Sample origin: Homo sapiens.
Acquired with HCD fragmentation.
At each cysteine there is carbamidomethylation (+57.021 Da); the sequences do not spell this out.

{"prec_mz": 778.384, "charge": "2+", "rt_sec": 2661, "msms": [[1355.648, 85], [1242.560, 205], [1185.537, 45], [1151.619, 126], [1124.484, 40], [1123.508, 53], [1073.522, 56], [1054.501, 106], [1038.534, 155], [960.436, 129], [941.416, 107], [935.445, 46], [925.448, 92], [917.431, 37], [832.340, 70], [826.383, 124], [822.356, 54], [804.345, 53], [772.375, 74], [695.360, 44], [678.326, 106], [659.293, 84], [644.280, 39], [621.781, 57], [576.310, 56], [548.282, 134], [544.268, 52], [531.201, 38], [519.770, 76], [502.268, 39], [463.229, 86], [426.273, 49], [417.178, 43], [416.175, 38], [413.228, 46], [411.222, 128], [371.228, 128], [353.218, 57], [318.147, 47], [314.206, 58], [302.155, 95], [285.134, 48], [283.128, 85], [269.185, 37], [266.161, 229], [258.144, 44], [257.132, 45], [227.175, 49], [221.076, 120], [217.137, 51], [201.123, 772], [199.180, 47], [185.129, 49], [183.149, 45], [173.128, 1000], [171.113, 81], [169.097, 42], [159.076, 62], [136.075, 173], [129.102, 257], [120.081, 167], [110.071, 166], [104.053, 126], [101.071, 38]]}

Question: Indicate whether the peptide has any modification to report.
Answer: The answer is no.

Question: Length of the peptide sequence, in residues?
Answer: A total of 13 residues.

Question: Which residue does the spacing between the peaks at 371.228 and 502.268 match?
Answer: The step is 131.040; methionine (M) has residue mass 131.040 and matches it.

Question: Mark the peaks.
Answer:
* 104.053 = imm. M
* 110.071 = imm. H
* 120.081 = imm. F
* 136.075 = imm. Y
* 171.113 = int. IG
* 173.128 = a2
* 199.180 = int. II-CO
* 201.123 = b2
* 227.175 = int. II
* 266.161 = int. HK
* 283.128 = y2
* 285.134 = int. FH
* 302.155 = int. IGM
* 314.206 = b3
* 353.218 = b4-H2O
* 371.228 = b4
* 411.222 = y3
* 413.228 = int. FHK
* 416.175 = int. MFH
* 417.178 = int. GMID
* 502.268 = b5
* 531.201 = int. DMFH
* 544.268 = int. MFHK
* 548.282 = y4
* 621.781 = y10 2+
* 678.326 = y11 2+
* 826.383 = y6
* 941.416 = y7
* 1054.501 = y8
* 1185.537 = y9
* 1242.560 = y10
* 1355.648 = y11

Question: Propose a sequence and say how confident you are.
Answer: SIIGMIDMFHKYT
Match probability: 0.99

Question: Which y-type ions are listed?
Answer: y2, y3, y4, y6, y7, y8, y9, y10 and y11.